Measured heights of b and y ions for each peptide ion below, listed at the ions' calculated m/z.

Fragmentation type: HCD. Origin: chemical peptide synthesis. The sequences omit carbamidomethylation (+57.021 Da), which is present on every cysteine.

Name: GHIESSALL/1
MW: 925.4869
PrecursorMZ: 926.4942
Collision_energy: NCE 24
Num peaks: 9
195.09 70 b2
308.17 70 b3
437.21 160 b4
524.25 110 b5
611.28 120 b6
619.33 20 y6
682.32 490 b7
732.41 40 y7
795.40 999 b8

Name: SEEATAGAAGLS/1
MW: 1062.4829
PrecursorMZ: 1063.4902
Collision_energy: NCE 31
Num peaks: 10
217.08 506 b2
346.12 661 b3
417.16 700 b4
518.21 234 b5
546.29 246 y7
589.25 415 b6
646.27 441 b7
717.30 999 b8
788.34 415 b9
845.36 428 b10

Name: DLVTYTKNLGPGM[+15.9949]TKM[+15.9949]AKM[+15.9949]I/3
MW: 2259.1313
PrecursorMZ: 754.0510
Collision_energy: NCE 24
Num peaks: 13
229.12 60 b2
279.14 20 y2
328.19 30 b3
429.23 10 b4
578.28 10 y10++
606.79 10 y11++
754.38 999 b14++
834.93 20 y15++
916.46 20 y16++
935.48 30 b8
966.98 40 y17++
991.51 20 b18++
1016.52 10 y18++

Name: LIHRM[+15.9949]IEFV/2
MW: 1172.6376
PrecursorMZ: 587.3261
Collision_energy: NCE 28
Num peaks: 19
118.09 90 y1
227.18 110 b2
265.15 390 y2
334.19 80 b5++
364.23 90 b3
390.73 140 b6++
394.20 20 y3
455.25 999 b7++
474.24 539 y7++
520.34 40 b4
528.79 619 b8++
530.78 100 y8++
667.37 50 b5
780.45 130 b6
810.42 120 y6
909.50 500 b7
947.48 330 y7
1056.57 90 b8
1060.56 30 y8

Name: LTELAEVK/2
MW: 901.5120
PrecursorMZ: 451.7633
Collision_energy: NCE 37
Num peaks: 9
147.11 709 y1
215.14 559 b2
246.18 999 y2
344.18 340 b3
375.22 350 y3
446.26 529 y4
559.34 390 y5
688.39 330 y6
789.44 270 y7

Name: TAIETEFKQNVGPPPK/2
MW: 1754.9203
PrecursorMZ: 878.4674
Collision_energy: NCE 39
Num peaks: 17
147.11 150 y1
173.09 649 b2
244.17 470 y2
286.18 160 b3
341.22 999 y3
415.22 100 b4
438.27 619 y4
495.29 470 y5
594.36 80 y6
708.40 150 y7
836.46 160 y8
964.56 140 y9
1048.53 40 b9
1111.63 160 y10
1240.67 40 y11
1341.72 100 y12
1470.76 60 y13

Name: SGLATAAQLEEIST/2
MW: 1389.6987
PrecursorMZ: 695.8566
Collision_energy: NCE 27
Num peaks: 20
120.07 300 y1
145.06 20 b2
207.10 999 y2
258.14 519 b3
320.18 60 y3
329.18 300 b4
430.23 180 b5
449.22 50 y4
501.27 180 b6
572.30 210 b7
578.27 40 y5
691.35 40 y6
700.36 250 b8
813.45 210 b9
819.41 30 y7
942.49 200 b10
961.48 20 y9
1071.53 589 b11
1184.62 160 b12
1271.65 20 b13